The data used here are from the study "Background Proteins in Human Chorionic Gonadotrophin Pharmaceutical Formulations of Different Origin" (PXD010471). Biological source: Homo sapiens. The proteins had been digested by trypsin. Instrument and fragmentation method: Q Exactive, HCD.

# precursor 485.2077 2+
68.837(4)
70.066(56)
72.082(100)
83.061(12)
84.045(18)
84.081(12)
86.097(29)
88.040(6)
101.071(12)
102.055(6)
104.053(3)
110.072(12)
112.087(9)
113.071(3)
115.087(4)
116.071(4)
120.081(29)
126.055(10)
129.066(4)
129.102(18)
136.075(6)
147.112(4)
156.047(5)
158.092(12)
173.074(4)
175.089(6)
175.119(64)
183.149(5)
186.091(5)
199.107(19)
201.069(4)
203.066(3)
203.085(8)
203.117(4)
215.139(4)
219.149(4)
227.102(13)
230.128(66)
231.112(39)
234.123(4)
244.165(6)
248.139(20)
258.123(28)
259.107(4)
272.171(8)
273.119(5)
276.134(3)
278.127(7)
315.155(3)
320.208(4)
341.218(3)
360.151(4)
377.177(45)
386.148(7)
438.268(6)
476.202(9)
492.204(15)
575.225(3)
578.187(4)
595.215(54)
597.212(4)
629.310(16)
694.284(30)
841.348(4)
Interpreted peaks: 72.08 V immonium | 84.05 Q-NH3 immonium | 88.04 D immonium | 101.07 a1 | 112.09 R-NH3 immonium | 120.08 F immonium | 158.09 y1-NH3 | 175.09 internal VC-CO | 175.12 y1 | 203.07 internal DS | 203.09 internal VC | 248.14 a2 | 258.12 b2-H2O | 259.11 b2-NH3 | 273.12 y2-NH3 | 276.13 b2 | 360.15 y3-NH3 | 377.18 y3 | 476.20 parent-H2O^2 | 492.20 y4 | 575.23 b5-H2O | 578.19 y5-NH3 | 595.22 y5 | 694.28 y6 | 841.35 y7
Putative peptide: QFVCDSDR
Certainty: 0.99
Chemical formula: C39H60N12O15S
Calculated mass: 968.4022 Da
Mass error: -1.4 ppm
Matched intensity: 54%
Backbone bonds with an ion: 6 of 7
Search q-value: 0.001
Protein match: Low-density lipoprotein receptor (LDLR, P01130)
Location: 125-132
Taxon: Homo sapiens
Observed mass: 968.401 Da
Stretches of unproven order: S6-D7